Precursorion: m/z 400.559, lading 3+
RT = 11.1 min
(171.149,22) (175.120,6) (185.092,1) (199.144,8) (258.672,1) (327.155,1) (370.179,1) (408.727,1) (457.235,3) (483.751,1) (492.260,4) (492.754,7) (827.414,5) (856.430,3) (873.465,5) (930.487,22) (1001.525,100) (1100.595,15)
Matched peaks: 175.120 is y1 | 258.672 is y4^2+ | 408.727 is y8^2+ | 873.465 is y9 | 930.487 is y10 | 1001.525 is y11 | 1100.595 is y12 | 199.144 is b2 | 457.235 is y10-NH3^2+ | 492.260 is y11-H2O^2+ | 492.754 is y11-NH3^2+ | 171.149 is a2
Peptide call: VVAGGGGGEGRKR - near certain, 99%
PTMs: none; Calculated mass: 1198.6531 Da; Intensity explained: 94%; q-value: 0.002; From protein: La-related protein 1 (LARP1, Q6PKG0); Measured neutral mass: 1198.655 Da

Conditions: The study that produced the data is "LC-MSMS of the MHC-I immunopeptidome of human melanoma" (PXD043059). Species: Homo sapiens. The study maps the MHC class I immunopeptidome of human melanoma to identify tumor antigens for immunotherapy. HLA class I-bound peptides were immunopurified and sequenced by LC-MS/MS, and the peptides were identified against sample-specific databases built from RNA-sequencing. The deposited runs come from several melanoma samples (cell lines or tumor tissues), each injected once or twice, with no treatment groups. Recorded for this sample: extract: MHC class I immunoprecipitated peptides. Prep note: protease digestion skipped. MS instrument: orbitrap.